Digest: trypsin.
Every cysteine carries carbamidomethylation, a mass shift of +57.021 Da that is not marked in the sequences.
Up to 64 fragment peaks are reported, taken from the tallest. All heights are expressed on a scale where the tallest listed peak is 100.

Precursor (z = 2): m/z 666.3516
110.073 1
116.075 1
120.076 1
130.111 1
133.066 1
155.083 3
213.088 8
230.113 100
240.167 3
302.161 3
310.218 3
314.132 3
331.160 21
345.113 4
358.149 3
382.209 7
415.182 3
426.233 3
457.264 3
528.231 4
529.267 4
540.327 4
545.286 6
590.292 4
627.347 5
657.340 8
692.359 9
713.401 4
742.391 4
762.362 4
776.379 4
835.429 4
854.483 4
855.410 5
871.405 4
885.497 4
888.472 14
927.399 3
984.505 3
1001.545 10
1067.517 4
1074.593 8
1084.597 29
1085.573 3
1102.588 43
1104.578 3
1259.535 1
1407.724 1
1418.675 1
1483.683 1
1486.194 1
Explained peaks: -
Ranked matches: no reliable match
Observed mass: 1330.689 Da